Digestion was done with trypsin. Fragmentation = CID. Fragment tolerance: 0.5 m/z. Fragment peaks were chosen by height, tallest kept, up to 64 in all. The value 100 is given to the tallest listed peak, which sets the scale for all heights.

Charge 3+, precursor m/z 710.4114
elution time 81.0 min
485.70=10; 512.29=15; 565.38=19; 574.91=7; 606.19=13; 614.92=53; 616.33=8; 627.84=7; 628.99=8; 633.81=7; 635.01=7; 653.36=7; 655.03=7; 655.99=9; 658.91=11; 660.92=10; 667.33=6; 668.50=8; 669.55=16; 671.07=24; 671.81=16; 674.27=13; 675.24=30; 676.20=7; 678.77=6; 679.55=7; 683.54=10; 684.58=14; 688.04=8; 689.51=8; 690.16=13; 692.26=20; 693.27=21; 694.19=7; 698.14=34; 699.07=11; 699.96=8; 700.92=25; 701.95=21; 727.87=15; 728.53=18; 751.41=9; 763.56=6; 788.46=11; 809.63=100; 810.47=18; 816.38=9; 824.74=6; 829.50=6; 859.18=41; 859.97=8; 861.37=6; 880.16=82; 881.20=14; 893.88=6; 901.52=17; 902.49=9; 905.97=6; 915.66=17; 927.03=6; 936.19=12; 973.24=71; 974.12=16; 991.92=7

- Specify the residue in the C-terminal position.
  Lysine, symbol K.

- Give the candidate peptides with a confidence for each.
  {"ALDLVYLLVNDTNVKPLTK": "99%"}

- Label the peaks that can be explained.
  512.29 = b5 | 565.38 = y10^2 | 614.92 = y11^2 | 667.33 = y6-H2O | 675.24 = b6 | 676.20 = b6 13C | 727.87 = y13^2 | 788.46 = b7 | 809.63 = y14^2 | 859.18 = y15^2 | 901.52 = b8 | 902.49 = b8 13C | 915.66 = y16^2 | 973.24 = y17^2